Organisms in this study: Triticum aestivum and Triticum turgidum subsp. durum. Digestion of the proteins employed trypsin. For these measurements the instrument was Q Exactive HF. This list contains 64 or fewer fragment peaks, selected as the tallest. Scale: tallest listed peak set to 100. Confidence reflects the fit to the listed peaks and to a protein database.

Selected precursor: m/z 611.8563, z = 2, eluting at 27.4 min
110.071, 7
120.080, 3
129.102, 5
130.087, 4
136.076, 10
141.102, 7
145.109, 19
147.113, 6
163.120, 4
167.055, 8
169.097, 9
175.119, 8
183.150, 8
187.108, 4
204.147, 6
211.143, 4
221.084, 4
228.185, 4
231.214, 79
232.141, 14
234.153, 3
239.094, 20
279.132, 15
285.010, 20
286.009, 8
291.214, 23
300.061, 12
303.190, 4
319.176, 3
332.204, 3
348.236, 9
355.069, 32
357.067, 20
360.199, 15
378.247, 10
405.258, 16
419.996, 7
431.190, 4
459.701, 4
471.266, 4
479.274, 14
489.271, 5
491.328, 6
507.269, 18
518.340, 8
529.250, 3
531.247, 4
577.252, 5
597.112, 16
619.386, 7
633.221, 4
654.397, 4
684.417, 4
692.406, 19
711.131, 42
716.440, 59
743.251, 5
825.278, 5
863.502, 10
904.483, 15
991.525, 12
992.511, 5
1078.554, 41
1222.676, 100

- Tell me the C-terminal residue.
  Lysine, i.e. K.

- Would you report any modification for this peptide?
  Yes, it bears an iTRAQ 4-plex tag on the N-terminus and an iTRAQ 4-plex tag on K9.

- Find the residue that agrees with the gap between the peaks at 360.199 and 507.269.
  The two peaks differ by 147.070; this matches phenylalanine (F), residue mass 147.068.

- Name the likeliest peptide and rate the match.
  {"(itraq4)-SQFPTLGGK(itraq4)": 0.99}

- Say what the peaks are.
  [(120.080, "imm(F)"), (145.109, "tag ion"), (204.147, "a1"), (232.141, "b1"), (291.214, "y1"), (332.204, "a2"), (348.236, "y2"), (360.199, "b2"), (405.258, "y3"), (479.274, "a3"), (507.269, "b3"), (518.340, "y4"), (619.386, "y5"), (716.440, "y6"), (863.502, "y7")]

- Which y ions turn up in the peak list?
  y1, y2, y3, y4, y5, y6 and y7.

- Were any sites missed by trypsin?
  None were missed.

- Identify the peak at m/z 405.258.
  The m/z 405.258 peak is y3, meaning the last 3 residues (GGK), charge 1+.